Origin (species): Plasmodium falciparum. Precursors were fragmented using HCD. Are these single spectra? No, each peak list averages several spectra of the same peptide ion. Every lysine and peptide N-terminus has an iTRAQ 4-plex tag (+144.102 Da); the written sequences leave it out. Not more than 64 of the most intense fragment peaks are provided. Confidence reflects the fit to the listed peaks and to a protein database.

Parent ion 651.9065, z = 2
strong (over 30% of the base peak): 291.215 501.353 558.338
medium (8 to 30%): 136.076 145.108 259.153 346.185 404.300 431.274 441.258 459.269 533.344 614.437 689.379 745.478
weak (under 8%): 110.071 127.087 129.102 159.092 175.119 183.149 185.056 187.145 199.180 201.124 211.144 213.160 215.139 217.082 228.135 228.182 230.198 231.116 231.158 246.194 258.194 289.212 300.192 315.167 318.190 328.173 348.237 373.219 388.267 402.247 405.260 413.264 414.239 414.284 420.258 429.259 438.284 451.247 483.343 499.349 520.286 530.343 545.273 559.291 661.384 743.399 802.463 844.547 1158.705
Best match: NSLVMIPLK
Conf.: very strong, 99%
Mods: only the fixed ones; Calculated mass: 1301.7985 Da; Backbone bonds with an ion: 8 of 8; Order not fixed by the main ion series: none
Ion assignments: intact tag at 145.108, int IP-CO at 183.149, int SL at 201.124, int IP at 211.144, int LV at 213.160, int VM at 231.116, a1 at 231.158, b1 at 259.153, y1 at 291.215, int SLV at 300.192, a2 at 318.190, b2-H2O at 328.173, b2 at 346.185, y2 at 404.300, a3 at 431.274, b3-H2O at 441.258, b3 at 459.269, y3-H2O at 483.343, y3 at 501.353, a4 at 530.343, b4 at 558.338, y4 at 614.437, a5 at 661.384, b5 at 689.379, y5 at 745.478, b6 at 802.463, y6 at 844.547